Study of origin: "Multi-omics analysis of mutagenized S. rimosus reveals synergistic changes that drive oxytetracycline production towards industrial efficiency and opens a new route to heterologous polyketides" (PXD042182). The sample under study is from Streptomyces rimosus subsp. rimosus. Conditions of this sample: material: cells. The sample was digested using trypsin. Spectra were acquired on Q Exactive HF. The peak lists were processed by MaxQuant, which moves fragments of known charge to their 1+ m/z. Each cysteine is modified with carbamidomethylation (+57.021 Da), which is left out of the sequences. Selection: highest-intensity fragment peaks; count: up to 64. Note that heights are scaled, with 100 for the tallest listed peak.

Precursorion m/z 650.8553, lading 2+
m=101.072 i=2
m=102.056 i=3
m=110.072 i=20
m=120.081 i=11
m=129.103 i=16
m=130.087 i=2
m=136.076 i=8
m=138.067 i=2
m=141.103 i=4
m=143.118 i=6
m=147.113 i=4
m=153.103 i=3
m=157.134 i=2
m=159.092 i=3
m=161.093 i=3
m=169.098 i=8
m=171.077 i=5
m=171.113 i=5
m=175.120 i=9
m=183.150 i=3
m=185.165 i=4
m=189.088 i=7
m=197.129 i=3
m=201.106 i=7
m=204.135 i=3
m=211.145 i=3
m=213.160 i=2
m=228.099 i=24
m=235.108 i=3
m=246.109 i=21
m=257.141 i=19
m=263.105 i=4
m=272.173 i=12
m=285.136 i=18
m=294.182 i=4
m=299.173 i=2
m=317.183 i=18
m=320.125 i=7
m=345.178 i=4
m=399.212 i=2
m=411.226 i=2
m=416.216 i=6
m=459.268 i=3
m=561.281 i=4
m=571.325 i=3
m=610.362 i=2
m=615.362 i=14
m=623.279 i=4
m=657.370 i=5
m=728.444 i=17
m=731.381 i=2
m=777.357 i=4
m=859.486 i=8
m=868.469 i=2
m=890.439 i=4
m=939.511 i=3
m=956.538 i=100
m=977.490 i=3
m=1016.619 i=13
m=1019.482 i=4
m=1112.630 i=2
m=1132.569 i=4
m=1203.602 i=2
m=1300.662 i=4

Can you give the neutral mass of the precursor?
The neutral mass is 1299.696 Da, from (m/z − 1.00728) × 2.

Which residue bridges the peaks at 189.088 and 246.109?
Subtraction gives 57.021, which matches the residue mass of glycine (G) (57.021).

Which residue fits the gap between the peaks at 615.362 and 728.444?
A residue mass of 113.084, that of leucine or isoleucine (L/I), matches the observed gap of 113.082.

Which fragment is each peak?
y(1) +R at 175.12 | y(4) +NLG at 459.27 | y(6) +GV at 615.36 | y(7) +L at 728.44 | y(8) +M at 859.49 | y(9) +P at 956.54 | y(11) +GV at 1112.63 | b(2) +TS at 189.09 | b(3) +G at 246.11 | b(4) +V at 345.18 | y(9)-NH3 at 939.51 | b(2)-H2O at 171.08 | b(3)-H2O at 228.10 | a(2) at 161.09 | a(4) at 317.18 | int LG-CO at 143.12 | int LG at 171.11 | int VP at 197.13

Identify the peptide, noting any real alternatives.
TSGVPMLGVNLGR (confidence 0.99)

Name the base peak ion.
The m/z 956.538 peak is y(9), meaning the last 9 residues (PMLGVNLGR), charge 1+.

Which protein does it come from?
NAD kinase (ppnK, A0ABY3Z961), residues 117 to 129.

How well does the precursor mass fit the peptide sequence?
theoretical_mz=650.8557; error=-0.7 ppm.